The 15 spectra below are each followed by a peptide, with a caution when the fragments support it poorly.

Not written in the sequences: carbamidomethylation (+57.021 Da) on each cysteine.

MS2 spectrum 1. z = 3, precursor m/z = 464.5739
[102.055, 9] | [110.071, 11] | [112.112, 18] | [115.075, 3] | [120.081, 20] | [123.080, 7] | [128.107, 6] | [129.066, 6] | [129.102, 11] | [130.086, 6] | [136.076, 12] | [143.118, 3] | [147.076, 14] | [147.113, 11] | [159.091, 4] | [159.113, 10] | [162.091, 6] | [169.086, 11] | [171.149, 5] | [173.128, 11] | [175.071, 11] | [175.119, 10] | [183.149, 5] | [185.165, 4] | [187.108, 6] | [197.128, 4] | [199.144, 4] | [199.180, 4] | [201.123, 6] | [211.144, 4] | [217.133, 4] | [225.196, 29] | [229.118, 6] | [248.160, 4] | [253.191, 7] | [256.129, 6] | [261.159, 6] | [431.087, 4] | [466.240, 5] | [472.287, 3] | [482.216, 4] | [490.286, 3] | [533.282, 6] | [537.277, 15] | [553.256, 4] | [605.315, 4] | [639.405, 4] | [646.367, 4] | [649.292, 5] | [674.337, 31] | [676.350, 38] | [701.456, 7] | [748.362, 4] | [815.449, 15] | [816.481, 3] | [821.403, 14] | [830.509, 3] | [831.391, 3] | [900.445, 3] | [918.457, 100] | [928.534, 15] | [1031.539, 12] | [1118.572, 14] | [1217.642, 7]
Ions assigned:
110.071 imm(H)
120.081 imm(F)
147.076 a2
159.113 int. SV-CO
173.128 int. SL-CO
175.071 b2
175.119 y1
183.149 int. LP-CO
187.108 int. SV
201.123 int. SL
211.144 int. LP
256.129 b3-H2O
466.240 y4
537.277 y5
674.337 y6
821.403 y7
900.445 y8-H2O
918.457 y8
1031.539 y9
1118.572 y10
1217.642 y11
Possible peptides:
1. SSVSLPFHAFSGR - secure, 99%

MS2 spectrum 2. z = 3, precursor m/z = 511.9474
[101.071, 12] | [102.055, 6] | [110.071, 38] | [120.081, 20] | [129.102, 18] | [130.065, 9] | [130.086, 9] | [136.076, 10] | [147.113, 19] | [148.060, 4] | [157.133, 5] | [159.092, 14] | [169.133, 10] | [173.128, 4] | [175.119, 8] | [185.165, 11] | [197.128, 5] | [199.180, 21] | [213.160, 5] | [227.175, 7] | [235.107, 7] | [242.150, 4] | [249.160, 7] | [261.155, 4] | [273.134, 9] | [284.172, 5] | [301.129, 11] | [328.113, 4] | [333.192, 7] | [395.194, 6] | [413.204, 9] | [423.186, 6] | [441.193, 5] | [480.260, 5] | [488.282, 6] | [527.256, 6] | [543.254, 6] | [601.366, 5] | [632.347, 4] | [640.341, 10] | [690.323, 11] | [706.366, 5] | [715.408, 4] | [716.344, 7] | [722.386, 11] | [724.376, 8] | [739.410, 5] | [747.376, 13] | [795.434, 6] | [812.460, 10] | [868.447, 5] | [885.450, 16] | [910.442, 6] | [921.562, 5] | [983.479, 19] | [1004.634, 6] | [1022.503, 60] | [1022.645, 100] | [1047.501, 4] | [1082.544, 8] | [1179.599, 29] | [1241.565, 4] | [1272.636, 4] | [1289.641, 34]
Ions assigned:
101.071 imm(Q)
102.055 imm(E)
110.071 imm(H)
129.102 y1-H2O
130.086 y1-NH3
147.113 y1
199.180 a2
227.175 b2
284.172 y2
527.256 y4
640.341 y5
722.386 y6-NH3
739.410 y6
868.447 y7
983.479 y8
1082.544 y9
1179.599 y10
1289.641 y11-H2O
Possible peptides:
1. LLQPVDEVLNEHK - secure, 99%

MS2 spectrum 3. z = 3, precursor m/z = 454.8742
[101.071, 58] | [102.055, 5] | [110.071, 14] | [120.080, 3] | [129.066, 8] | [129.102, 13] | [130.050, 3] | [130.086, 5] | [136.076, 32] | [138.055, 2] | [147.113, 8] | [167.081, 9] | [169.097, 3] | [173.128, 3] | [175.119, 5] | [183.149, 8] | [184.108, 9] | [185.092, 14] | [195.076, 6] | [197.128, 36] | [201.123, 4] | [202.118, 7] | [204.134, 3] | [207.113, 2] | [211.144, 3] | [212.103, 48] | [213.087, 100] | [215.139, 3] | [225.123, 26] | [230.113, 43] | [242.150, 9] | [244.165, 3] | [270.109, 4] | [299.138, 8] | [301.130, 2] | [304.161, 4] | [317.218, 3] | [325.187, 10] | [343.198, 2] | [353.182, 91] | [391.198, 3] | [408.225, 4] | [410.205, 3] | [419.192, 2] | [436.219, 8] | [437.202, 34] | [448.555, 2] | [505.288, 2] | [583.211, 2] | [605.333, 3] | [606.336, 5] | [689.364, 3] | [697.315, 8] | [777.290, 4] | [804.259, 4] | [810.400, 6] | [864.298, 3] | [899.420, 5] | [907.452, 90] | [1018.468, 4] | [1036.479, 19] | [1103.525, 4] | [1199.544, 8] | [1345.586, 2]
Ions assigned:
110.071 imm(H)
129.102 y1-H2O
130.086 y1-NH3
136.076 imm(Y)
147.113 y1
299.138 a2
317.218 y3
777.290 b6-NH3
899.420 y8
1018.468 y9-H2O
1036.479 y9
1199.544 y10
Possible peptides:
1. YYHDNTDHGLK - probable, 90%

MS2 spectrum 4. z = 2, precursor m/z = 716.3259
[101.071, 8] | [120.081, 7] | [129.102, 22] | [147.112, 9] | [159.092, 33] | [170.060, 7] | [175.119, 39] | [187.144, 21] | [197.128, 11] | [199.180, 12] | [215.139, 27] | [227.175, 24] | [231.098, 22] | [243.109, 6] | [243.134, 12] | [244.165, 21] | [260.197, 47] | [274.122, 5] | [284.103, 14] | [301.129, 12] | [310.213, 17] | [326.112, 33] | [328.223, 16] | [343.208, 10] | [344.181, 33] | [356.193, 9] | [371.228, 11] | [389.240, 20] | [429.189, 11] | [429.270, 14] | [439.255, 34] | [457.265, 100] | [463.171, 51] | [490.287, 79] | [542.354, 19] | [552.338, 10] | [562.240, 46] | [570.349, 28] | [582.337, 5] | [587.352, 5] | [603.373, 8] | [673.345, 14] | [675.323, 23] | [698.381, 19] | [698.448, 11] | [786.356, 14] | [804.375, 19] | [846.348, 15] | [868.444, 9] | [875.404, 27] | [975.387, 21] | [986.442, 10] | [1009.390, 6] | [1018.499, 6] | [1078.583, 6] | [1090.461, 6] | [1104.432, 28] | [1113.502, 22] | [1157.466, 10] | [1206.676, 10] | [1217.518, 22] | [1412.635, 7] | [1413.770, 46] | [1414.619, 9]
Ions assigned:
101.071 imm(Q)
129.102 y1-H2O
147.112 y1
187.144 a2
197.128 b2-H2O
215.139 b2
244.165 y2
310.213 b3-H2O
328.223 b3
344.181 int. TLE
429.270 a4
439.255 b4-H2O
457.265 b4
846.348 y7
975.387 y8
1104.432 y9
1217.518 y10
Possible peptides:
1. LTLEEDDDEQPK - secure, 99%

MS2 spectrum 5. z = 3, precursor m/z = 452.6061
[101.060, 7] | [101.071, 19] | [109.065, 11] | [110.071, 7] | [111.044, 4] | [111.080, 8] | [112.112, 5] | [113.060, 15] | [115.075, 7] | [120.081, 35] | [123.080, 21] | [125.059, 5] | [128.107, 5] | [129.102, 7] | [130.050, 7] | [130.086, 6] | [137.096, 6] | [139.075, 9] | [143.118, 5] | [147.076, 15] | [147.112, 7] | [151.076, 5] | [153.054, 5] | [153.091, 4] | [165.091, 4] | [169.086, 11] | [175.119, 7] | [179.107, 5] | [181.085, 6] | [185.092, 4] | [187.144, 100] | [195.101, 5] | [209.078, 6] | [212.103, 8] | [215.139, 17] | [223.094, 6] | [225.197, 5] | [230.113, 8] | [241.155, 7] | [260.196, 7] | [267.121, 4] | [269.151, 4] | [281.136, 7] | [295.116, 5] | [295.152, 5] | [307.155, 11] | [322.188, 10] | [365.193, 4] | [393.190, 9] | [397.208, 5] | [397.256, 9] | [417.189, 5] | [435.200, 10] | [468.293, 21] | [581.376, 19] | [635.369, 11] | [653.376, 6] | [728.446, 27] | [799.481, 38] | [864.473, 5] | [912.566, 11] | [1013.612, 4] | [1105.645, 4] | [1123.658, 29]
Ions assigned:
101.071 imm(Q)
110.071 imm(H)
120.081 imm(F)
129.102 y1-H2O
130.086 y1-NH3
147.112 y1
187.144 a2
212.103 int. QT-H2O
215.139 b2
230.113 int. QT
260.196 y2
322.188 int. LAH
397.256 y3
468.293 y4
581.376 y5
728.446 y6
799.481 y7
912.566 y8
1013.612 y9
1123.658 y10-H2O
Possible peptides:
1. TIQTIAFLAHLK - secure, 99%

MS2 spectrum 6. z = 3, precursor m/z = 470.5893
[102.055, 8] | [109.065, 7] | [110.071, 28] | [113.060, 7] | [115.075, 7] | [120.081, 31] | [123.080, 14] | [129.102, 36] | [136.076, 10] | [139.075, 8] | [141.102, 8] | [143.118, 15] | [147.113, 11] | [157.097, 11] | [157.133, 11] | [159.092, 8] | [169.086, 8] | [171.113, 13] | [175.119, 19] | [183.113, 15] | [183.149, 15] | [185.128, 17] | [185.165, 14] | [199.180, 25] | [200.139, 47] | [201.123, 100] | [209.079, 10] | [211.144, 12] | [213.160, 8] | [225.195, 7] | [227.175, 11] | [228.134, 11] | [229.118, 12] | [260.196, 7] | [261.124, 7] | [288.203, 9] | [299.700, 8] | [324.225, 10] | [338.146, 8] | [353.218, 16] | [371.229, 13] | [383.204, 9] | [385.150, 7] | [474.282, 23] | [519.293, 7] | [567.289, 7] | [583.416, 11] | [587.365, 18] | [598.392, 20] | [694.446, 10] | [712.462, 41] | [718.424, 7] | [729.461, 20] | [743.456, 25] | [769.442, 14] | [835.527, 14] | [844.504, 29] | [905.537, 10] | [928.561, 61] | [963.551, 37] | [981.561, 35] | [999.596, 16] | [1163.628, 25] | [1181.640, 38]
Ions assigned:
102.055 imm(E)
110.071 imm(H)
159.092 imm(W)
175.119 y1
201.123 a2
229.118 b2
288.203 y2
338.146 int. AEH
371.229 int. TGVL
474.282 y3
587.365 y4
743.456 y6
844.504 y7
963.551 y8-H2O
981.561 y8
1163.628 y10-H2O
1181.640 y10
Possible peptides:
1. DLAEHTGVLWLR - secure, 99%

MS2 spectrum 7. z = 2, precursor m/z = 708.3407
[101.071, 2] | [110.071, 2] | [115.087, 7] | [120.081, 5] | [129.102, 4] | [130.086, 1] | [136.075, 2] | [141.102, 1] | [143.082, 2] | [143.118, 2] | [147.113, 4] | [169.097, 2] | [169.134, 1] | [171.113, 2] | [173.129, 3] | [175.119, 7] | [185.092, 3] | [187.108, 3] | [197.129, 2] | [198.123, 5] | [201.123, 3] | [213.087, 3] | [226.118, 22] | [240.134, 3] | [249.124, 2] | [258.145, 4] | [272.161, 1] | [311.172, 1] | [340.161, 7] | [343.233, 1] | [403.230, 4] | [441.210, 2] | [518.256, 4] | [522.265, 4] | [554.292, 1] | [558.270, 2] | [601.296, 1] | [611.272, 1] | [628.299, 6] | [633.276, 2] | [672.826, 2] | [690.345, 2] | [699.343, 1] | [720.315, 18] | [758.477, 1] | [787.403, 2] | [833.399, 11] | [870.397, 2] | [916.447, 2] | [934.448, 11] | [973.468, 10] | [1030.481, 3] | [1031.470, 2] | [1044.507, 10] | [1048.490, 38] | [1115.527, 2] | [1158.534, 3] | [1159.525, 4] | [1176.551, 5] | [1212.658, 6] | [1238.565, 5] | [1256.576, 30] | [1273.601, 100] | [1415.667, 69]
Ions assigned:
101.071 imm(Q)
115.087 a2
141.102 int. AP-CO
143.082 b2
169.097 int. AP
173.129 int. LS-CO
175.119 y1
198.123 int. PQ-CO
201.123 int. LS
226.118 int. PQ
240.134 b3
340.161 int. PQN
403.230 y3
441.210 int. PQNT
518.256 y4
554.292 int. PQNTL
628.299 y11-H2O 2+
672.826 y12 2+
720.315 y6
833.399 y7
934.448 y8
1030.481 y9-H2O
1031.470 y9-NH3
1048.490 y9
1158.534 y10-H2O
1159.525 y10-NH3
1176.551 y10
1256.576 y11-NH3
1273.601 y11
1415.667 prec
Possible peptides:
1. AAPQNTLSDDVER - secure, 99%

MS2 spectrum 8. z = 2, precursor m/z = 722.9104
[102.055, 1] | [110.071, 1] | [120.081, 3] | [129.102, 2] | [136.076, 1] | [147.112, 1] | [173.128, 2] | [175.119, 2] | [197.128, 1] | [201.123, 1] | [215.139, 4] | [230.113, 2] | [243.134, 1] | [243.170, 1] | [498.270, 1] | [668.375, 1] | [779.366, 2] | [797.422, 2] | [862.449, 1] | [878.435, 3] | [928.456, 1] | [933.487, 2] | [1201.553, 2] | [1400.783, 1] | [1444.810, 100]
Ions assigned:
102.055 imm(E)
175.119 y1
1444.810 prec
Possible peptides:
1. GRDTIAEIITSIR - uncertain, 60%

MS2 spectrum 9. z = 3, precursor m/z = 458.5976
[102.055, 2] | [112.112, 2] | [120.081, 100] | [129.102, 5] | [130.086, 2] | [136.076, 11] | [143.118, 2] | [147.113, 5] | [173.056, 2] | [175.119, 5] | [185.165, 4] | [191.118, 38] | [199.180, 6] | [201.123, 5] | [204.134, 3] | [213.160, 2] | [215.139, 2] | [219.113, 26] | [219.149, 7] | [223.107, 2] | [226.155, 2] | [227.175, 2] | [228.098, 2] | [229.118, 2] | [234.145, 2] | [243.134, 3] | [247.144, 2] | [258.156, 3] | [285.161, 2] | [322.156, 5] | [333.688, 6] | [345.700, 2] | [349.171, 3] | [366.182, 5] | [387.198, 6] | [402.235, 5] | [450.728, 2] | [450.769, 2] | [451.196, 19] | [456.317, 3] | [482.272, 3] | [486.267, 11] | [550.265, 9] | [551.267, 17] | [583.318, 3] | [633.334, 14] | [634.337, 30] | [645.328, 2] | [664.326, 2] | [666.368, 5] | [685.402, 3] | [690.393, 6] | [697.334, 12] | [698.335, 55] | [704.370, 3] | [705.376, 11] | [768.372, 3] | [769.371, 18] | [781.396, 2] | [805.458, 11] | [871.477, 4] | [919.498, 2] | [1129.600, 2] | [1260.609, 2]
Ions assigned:
102.055 imm(E)
129.102 y1-H2O
130.086 y1-NH3
147.113 y1
199.180 a2
227.175 b2
345.700 y6-H2O 2+
450.728 b8-H2O 2+
456.317 y4
690.393 y6-H2O
805.458 y7
919.498 y8
1129.600 y10-H2O
Possible peptides:
1. ILEVNPDHPIVK - probable, 90%

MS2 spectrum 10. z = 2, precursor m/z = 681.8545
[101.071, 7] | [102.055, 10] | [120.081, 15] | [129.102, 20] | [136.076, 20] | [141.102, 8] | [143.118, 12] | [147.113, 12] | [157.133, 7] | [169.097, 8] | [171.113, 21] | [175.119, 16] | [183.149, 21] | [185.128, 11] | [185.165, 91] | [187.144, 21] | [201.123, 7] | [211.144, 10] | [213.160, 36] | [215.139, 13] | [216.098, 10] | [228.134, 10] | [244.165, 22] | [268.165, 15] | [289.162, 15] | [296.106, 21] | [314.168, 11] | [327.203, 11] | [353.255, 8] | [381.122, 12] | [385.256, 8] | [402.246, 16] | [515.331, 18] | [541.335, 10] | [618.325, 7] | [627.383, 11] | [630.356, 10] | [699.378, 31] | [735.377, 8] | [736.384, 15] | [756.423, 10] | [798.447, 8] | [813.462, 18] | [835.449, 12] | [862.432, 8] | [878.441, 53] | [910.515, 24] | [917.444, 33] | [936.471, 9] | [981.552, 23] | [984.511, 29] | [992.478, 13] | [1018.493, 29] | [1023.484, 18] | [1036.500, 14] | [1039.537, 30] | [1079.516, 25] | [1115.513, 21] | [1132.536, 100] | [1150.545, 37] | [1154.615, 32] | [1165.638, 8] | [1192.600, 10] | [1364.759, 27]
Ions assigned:
102.055 imm(E)
129.102 y1-H2O
136.076 imm(Y)
143.118 a2
147.113 y1
171.113 b2
618.325 y5
878.441 y7
992.478 y8
1079.516 y9
1192.600 y10
Possible peptides:
1. VALSNPYGEWVK - probable, 90%

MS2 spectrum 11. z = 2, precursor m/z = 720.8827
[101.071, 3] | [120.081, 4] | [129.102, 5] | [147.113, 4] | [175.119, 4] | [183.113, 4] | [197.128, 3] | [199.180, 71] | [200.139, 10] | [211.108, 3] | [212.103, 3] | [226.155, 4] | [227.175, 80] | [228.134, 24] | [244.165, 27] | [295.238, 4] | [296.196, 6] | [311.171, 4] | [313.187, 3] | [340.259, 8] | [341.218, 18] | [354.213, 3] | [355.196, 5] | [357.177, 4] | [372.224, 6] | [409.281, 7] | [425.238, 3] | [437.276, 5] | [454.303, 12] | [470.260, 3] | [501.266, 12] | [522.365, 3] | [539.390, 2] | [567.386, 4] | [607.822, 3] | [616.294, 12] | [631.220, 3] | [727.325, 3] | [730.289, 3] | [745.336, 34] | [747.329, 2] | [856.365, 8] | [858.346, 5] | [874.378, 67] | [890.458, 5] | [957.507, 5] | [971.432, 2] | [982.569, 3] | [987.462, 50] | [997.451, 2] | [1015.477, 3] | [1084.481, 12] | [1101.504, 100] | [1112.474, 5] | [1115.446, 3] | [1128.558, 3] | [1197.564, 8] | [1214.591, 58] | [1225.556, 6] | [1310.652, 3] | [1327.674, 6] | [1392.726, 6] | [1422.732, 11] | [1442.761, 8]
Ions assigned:
101.071 imm(Q)
129.102 y1-H2O
147.113 y1
199.180 a2
200.139 int. IN-CO
226.155 y2-H2O
227.175 b2
228.134 int. IN
244.165 y2
340.259 b3
341.218 int. LIN
354.213 y3-H2O
355.196 y3-NH3
357.177 int. NLE
372.224 y3
437.276 b4-NH3
454.303 b4
470.260 int. INLE
501.266 y4
539.390 a5
567.386 b5
616.294 y5
727.325 y6-H2O
745.336 y6
856.365 y7-H2O
874.378 y7
987.462 y8
1084.481 y9-NH3
1101.504 y9
1197.564 y10-NH3
1214.591 y10
1310.652 y11-NH3
1327.674 y11
Possible peptides:
1. LLINLEEDEQPK - secure, 99%

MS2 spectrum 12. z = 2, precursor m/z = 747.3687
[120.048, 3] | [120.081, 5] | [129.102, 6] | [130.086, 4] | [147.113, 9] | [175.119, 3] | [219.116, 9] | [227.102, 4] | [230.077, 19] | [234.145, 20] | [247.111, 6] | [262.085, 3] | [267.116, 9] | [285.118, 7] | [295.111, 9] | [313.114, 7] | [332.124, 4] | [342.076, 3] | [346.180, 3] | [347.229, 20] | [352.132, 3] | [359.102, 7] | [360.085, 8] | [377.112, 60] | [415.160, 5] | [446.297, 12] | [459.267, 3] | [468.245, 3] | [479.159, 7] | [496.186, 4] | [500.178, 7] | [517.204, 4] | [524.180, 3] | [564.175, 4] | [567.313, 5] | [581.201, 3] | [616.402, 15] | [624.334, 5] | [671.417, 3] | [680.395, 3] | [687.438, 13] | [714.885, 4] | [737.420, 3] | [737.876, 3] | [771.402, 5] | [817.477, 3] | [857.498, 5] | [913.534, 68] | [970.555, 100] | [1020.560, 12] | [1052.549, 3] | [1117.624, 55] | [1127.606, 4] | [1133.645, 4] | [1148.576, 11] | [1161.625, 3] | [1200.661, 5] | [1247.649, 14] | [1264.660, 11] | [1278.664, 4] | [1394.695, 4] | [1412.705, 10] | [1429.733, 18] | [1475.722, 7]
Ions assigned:
120.081 imm(F)
129.102 y1-H2O
130.086 y1-NH3
147.113 y1
227.102 int. PE
230.077 b2
234.145 y2
262.085 int. NM[Oxidation]
267.116 int. M[Oxidation]F-CO
295.111 int. M[Oxidation]F
313.114 b3-CH4SO
347.229 y3
352.132 int. M[Oxidation]FG
359.102 b3-H2O
360.085 b3-NH3
377.112 b3
446.297 y4
468.245 int. PEAGL
496.186 a4
517.204 b5-CH4SO
524.180 b4
564.175 b5-NH3
567.313 int. PEAGLV
581.201 b5
616.402 y6
687.438 y7
913.534 y9
970.555 y10
1117.624 y11
1200.661 y12-CH4SO
1264.660 y12
Possible peptides:
1. DNM[Oxidation]FGPEAGLVLSK - secure, 99%

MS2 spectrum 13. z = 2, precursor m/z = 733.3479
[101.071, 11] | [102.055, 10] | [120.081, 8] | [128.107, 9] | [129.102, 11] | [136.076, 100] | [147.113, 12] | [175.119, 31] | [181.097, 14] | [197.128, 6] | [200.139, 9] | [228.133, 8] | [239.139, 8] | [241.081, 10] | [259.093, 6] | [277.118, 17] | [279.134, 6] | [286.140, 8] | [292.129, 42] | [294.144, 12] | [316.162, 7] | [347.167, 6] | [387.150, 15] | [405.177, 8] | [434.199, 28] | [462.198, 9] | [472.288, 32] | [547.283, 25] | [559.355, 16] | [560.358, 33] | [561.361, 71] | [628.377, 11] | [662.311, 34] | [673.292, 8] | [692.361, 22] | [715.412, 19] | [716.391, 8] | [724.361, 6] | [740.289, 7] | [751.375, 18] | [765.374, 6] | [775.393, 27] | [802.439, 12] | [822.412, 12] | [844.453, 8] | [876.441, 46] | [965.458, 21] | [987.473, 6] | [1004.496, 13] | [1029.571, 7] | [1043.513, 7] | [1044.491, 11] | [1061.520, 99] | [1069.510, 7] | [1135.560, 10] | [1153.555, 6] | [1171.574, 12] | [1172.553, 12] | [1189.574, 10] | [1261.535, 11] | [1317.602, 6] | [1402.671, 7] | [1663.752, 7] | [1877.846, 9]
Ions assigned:
101.071 imm(Q)
136.076 imm(Y)
175.119 y1
277.118 b2
292.129 int. YQ
347.167 y3
405.177 b3
434.199 y4
462.198 b4
547.283 y5
662.311 y6
673.292 b6-H2O
775.393 y7
876.441 y8
987.473 y9-NH3
1004.496 y9
1043.513 y10-H2O
1044.491 y10-NH3
1061.520 y10
1171.574 y11-H2O
1172.553 y11-NH3
1189.574 y11
Possible peptides:
1. [Acetyl]-AYQGQTLDISGDR - secure, 99%

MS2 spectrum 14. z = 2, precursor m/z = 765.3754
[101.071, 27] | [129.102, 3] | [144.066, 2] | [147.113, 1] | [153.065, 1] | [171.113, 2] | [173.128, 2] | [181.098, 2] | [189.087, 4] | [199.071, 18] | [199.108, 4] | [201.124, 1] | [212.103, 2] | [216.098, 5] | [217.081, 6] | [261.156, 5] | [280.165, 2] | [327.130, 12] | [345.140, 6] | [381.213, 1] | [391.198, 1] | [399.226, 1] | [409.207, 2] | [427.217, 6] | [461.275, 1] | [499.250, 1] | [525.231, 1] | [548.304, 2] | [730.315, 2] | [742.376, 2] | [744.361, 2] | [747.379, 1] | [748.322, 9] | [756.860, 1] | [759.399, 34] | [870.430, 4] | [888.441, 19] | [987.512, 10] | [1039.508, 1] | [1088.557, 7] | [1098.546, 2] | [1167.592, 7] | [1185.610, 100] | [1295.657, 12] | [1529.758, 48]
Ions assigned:
101.071 imm(Q)
129.102 y1-H2O
147.113 y1
171.113 int. PT-CO
173.128 int. TV-CO
181.098 int. PT-H2O
189.087 a2
199.071 b2-H2O
199.108 int. PT
201.124 int. TV
212.103 int. PN
217.081 b2
261.156 y2
327.130 b3-H2O
345.140 b3
427.217 int. PTVE
461.275 y4
499.250 int. PNSTV
525.231 b5-H2O
548.304 y5
742.376 y7-NH3
756.860 prec-NH3 2+
759.399 y7
870.430 y8-H2O
888.441 y8
987.512 y9
1088.557 y10
1167.592 y11-H2O
1185.610 y11
1295.657 y12-H2O
Possible peptides:
1. DTQPTVEPNSTVNK - secure, 99%

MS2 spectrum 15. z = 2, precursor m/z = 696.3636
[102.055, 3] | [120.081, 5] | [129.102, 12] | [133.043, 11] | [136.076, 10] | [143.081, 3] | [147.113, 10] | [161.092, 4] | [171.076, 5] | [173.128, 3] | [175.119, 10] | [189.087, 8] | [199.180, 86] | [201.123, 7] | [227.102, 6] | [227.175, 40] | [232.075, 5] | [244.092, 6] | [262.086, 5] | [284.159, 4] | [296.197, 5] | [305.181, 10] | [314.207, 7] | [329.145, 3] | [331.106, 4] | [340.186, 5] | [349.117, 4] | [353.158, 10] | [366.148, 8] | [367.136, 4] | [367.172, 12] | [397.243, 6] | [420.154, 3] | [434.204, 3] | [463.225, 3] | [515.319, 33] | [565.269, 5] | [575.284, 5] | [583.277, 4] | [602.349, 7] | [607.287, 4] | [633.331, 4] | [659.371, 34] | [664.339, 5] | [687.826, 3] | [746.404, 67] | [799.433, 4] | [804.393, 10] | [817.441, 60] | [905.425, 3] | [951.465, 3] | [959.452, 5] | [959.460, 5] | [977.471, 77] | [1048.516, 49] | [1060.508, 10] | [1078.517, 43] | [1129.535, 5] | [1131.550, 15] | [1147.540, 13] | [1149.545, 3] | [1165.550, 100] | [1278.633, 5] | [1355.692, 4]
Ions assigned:
129.102 y1-H2O
133.043 imm(C(cam))
147.113 y1
161.092 int. ST-CO
171.076 int. ST-H2O
173.128 int. LS-CO
189.087 int. ST
199.180 a2
201.123 int. LS
227.175 b2
232.075 int. CA
262.086 int. TC
296.197 b3-H2O
305.181 y3
314.207 b3
329.145 int. SGSP
331.106 int. STC-H2O
349.117 int. STC
397.243 b4-H2O
420.154 int. STCA
515.319 y5
575.284 b5
583.277 y12 2+
602.349 y6
659.371 y7
746.404 y8
799.433 y9-H2O
817.441 y9
959.460 y10-H2O
977.471 y10
1060.508 y11-H2O
1078.517 y11
1147.540 y12-H2O
1165.550 y12
1278.633 y13
Possible peptides:
1. LLSTCASGSPLGTK - secure, 99%

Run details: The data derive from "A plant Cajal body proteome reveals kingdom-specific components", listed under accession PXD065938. organism=Nicotiana benthamiana. Peptides were produced with trypsin as the protease. Where isotope peaks gave a fragment's charge, it was converted to its singly charged m/z.